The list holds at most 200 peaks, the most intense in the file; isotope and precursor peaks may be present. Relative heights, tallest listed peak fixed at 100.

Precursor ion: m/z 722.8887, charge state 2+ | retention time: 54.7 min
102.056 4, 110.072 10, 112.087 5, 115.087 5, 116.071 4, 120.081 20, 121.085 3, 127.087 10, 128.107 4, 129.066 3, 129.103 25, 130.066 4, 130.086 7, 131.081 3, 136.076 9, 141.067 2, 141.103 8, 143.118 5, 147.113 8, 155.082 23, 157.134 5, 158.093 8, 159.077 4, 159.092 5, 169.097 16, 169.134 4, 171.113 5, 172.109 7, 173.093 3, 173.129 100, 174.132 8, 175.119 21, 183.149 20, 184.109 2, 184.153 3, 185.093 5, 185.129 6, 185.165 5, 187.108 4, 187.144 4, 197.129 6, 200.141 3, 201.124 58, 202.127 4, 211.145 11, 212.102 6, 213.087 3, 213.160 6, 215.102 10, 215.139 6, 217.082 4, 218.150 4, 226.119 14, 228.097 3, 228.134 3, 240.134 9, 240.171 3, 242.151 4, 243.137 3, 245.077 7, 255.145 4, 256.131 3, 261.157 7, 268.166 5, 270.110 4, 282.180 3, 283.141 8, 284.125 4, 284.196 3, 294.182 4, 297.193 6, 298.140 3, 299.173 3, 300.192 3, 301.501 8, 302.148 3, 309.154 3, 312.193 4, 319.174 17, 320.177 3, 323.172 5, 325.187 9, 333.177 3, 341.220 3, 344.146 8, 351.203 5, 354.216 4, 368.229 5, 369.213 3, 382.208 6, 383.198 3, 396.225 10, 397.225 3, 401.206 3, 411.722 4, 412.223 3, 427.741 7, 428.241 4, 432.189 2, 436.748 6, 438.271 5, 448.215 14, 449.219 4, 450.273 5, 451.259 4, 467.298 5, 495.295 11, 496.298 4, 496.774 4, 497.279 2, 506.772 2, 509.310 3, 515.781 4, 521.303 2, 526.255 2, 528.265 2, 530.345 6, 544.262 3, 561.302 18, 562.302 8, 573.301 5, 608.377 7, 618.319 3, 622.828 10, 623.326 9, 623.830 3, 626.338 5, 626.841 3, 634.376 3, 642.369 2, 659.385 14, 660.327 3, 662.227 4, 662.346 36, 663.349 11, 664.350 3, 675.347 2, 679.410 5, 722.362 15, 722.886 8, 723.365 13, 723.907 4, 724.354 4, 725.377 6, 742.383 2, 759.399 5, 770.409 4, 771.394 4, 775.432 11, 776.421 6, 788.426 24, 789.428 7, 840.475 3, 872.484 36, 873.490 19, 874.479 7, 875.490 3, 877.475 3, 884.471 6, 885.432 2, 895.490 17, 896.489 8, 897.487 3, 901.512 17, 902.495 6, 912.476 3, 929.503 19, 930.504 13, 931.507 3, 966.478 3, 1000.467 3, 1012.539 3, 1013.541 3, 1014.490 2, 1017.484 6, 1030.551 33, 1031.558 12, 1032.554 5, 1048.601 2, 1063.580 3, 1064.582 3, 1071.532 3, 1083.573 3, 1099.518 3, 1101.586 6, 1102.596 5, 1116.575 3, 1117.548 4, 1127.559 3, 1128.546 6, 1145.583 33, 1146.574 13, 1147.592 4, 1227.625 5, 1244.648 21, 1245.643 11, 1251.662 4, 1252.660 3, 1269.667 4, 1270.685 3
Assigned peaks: 102.06 is imm(E), 112.09 is imm(R-NH3), 129.10 is y1-H2O+, 130.09 is y1-NH3+, 147.11 is y1+, 173.13 is a2+, 174.13 is a2+ 13C, 201.12 is b2+, 202.13 is b2+ 13C, 261.16 is y2+, 282.18 is b3-H2O+, 300.19 is b3+, 344.15 is internal VDE, 451.26 is y7++, 506.77 is y8-H2O++, 515.78 is y8++, 526.26 is b5-H2O+, 530.35 is y4+, 544.26 is b5+, 573.30 is y9++, 622.83 is y10++, 623.33 is y10++ 13C, 623.83 is y10++ 13C2, 659.39 is y5+, 722.89 is precursor++, 770.41 is y6-H2O+, 771.39 is y6-NH3+, 788.43 is y6+, 789.43 is y6+ 13C, 901.51 is y7+, 1012.54 is y8-H2O+, 1013.54 is y8-H2O+ 13C, 1030.55 is y8+, 1031.56 is y8+ 13C, 1032.55 is y8+ 13C2, 1071.53 is b9+, 1127.56 is y9-H2O+, 1128.55 is y9-NH3+, 1145.58 is y9+, 1227.63 is y10-NH3+, 1244.65 is y10+, 1245.64 is y10+ 13C
Matches:
* SIVDEIEERLNK, very strong, 99%
Modified residues: none
Precursor mass error: +4.1 ppm
Cleavages seen: 10 of 11
Protein: Ribosomal silencing factor RsfS (rsfS, A0ABY6IHI9)
Taxon: Streptomyces peucetius
Neutral mass: 1443.763 Da
Apparently also in the isolation window: LGPGAVLATDPAATGPLTIESGR [z=3] - 171.11 is b2+, 175.12 is y1+, 268.17 is b3+, 319.17 is y3+, 325.19 is b4+, 396.23 is b5+, 448.22 is y4+, 495.30 is b6+, 561.30 is y5+, 608.38 is b7+, 662.35 is y6+, 775.43 is y7+, 872.48 is y8+, 895.49 is b10+, 929.50 is y9+, 1063.58 is b12+, 1101.59 is y11+

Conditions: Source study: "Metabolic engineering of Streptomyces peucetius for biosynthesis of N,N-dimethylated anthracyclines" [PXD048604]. Taxon: Streptomyces peucetius subsp. caesius. For digestion, trypsin was used. Fragmentation was carried out by HCD, with Q Exactive HF as the instrument.